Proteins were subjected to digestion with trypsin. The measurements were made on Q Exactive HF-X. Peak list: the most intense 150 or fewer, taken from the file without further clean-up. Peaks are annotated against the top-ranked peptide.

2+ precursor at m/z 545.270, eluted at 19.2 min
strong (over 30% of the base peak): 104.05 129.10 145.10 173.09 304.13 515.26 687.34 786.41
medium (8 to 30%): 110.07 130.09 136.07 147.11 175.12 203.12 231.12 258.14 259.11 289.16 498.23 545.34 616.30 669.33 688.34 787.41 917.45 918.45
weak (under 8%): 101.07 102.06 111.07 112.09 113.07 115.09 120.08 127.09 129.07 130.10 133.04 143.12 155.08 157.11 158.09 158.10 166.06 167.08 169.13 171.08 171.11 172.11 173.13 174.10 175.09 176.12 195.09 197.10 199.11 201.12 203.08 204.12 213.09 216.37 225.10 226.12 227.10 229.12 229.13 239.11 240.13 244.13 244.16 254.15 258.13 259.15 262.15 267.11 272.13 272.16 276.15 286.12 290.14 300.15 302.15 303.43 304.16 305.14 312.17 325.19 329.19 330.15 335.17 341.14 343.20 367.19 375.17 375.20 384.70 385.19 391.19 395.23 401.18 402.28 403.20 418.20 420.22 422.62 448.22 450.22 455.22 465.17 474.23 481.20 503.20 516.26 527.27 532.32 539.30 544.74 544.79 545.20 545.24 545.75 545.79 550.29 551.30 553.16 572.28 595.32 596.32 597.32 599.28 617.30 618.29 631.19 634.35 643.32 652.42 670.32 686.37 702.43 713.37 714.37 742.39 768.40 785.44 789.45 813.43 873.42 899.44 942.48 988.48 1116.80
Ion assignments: 175.12 y1 +R, 289.16 y2 +N, 418.20 y3 +E, 515.26 y4 +P, 616.30 y5 +T, 687.34 y6 +A, 786.41 y7 +V, 917.45 y8 +M, 988.48 y9 +A, 173.09 b2 +TA, 304.13 b3 +M, 403.20 b4 +V, 474.23 b5 +A, 157.11 y1-H2O, 158.09 y1-NH3, 272.13 y2-NH3, 401.18 y3-NH3, 498.23 y4-NH3, 599.28 y5-NH3, 669.33 y6-H2O, 335.17 y6-H2O^2, 768.40 y7-H2O, 384.70 y7-H2O^2, 899.44 y8-H2O, 450.22 y8-H2O^2, 155.08 b2-H2O, 286.12 b3-H2O, 385.19 b4-H2O, 145.10 a2, 375.20 a4, 143.12 int(VA-CO), 171.11 int(VA), 175.09 int(AM-CO), 199.11 int(TP), 203.08 int(AM), 203.12 int(MV-CO), 227.10 int(PE), 231.12 int(MV), 254.15 int(VAT-H2O), 272.16 int(VAT), 302.15 int(AMV), 341.14 int(PEN), 102.06 Imm-E, 104.05 Imm-M, 112.09 Imm-R-NH3, 174.10 b2 13C, 176.12 y1 13C, 204.12 int(MV-CO) 13C, 305.14 b3 13C, 516.26 y4 13C, 688.34 y6 13C, 787.41 y7 13C, 918.45 y8 13C
Peptide call: TAMVATPENR (99%)
PTMs: none
Molecular formula: C44H76N14O16S
Theoretical neutral mass: 1088.5284 Da
Explained intensity: 62%
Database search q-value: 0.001
Specificity: one end was not made by the enzyme